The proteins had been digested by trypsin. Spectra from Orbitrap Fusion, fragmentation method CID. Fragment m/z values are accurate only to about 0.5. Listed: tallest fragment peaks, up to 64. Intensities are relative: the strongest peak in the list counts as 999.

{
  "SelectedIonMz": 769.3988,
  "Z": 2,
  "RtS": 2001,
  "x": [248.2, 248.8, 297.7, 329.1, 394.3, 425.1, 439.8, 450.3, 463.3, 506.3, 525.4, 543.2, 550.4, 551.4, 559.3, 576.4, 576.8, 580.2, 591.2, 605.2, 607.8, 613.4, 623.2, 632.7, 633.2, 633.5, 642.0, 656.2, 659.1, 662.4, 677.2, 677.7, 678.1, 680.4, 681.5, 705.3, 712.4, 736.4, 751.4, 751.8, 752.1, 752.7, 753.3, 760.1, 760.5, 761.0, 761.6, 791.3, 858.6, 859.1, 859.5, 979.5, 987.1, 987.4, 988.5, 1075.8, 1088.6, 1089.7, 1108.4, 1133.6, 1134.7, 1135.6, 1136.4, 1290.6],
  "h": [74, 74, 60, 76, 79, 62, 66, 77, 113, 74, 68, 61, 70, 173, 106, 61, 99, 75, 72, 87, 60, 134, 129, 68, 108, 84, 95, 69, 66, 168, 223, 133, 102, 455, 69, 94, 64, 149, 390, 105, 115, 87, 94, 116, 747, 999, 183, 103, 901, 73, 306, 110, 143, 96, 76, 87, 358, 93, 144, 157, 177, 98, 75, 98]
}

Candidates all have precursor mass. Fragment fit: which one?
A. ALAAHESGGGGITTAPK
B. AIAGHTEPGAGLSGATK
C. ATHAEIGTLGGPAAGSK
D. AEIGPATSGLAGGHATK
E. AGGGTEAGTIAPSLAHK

The peptide is AIAGHTEPGAGLSGATK (B). Number of matched b and y ions: 4 for A, 16 for B, 3 for C, 2 for D and 2 for E.

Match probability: 99%
Assigned peaks: 248.2 = y2; 463.3 = y5; 576.4 = y6; 633.2 = y7; 858.6 = y10; 987.4 = y11; 1088.6 = y12; 613.4 = y13++; 642.0 = y14++; 677.7 = y15++; 450.3 = b5; 551.4 = b6; 680.4 = b7; 1290.6 = b15; 559.3 = y6-NH3; 662.4 = b7-H2O; 760.5 = precursor-H2O++; 681.5 = b7 13C; 988.5 = y11 13C; 1089.7 = y12 13C